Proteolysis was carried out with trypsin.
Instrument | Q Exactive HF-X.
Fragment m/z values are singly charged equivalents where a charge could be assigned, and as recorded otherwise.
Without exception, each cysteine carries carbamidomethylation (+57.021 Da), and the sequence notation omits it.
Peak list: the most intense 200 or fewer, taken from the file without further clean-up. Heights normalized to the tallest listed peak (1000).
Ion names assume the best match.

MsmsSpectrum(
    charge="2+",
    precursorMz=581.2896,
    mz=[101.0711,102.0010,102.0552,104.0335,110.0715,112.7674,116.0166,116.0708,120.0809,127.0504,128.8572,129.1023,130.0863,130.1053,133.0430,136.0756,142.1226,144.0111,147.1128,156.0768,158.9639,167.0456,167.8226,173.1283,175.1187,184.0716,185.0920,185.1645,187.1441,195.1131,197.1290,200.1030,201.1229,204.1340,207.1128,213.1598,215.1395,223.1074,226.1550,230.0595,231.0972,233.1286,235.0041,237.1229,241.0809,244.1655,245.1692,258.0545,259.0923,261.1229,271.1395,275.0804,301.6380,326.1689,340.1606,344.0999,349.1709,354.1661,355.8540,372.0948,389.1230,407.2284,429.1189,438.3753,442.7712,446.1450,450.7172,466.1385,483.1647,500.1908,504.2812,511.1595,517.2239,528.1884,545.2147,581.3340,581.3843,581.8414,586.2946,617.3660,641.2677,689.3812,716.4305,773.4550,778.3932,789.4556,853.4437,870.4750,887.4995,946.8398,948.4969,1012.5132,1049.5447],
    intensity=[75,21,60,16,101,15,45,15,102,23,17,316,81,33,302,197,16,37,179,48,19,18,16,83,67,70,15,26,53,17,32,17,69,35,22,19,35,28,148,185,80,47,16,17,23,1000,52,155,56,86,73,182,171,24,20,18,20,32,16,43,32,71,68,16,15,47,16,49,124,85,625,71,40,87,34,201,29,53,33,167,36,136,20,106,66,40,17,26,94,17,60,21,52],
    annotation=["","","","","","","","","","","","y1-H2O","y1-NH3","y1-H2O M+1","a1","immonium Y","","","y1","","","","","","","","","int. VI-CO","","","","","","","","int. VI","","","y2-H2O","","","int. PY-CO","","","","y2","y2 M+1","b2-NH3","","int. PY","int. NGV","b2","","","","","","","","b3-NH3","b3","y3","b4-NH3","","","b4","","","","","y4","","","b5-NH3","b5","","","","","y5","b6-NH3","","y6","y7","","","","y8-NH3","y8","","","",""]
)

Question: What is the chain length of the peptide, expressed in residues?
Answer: Peptide length = 10 residues.

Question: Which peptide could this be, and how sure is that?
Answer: CNNGVIPYPK - 99%